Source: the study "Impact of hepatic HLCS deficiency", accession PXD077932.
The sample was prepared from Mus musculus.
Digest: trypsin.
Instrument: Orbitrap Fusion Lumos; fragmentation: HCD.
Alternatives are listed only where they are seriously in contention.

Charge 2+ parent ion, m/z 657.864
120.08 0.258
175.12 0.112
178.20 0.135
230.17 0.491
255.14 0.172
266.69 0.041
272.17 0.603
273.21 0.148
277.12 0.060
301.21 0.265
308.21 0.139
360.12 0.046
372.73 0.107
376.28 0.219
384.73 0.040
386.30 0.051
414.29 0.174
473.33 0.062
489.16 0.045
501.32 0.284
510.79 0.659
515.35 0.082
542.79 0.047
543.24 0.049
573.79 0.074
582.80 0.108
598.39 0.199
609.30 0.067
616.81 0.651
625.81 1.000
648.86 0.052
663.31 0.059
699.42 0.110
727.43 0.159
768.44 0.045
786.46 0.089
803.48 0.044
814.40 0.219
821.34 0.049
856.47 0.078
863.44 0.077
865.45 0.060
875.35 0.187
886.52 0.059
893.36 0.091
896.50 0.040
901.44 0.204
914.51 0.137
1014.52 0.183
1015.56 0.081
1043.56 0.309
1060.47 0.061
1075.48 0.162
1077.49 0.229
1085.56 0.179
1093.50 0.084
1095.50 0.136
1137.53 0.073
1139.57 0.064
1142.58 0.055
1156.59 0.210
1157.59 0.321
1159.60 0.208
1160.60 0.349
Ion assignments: 175.12 (y(1)); 272.17 (y(2)); 814.40 (y(7)); 901.44 (y(8)); 1014.52 (y(9)); 301.21 (b(1)); 414.29 (b(2)); 501.32 (b(3)); 699.42 (b(5)); 786.46 (b(6)); 914.51 (b(7)); 1043.56 (b(8)); 255.14 (y(2)-NH3); 768.44 (b(6)-H2O); 896.50 (b(7)-H2O); 273.21 (a(1)); 386.30 (a(2)); 473.33 (a(3)); 886.52 (a(7)); 1015.56 (a(8)); 648.86 (p-H2O++); 543.24 (int. PTSQE); 230.17 (intact tag)
Putative peptide: [+229.1629]-ALSPTSQEPR (99%)
Modified residues: a TMT 6/10/11-plex tag on the N-terminus | Calculated mass: 1313.7142 Da | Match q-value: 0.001 | Source protein: Opioid growth factor receptor (Ogfr, Q99PG2) | Peptide ends: one end was not made by the enzyme | Order not shown by the fragments: P4-T5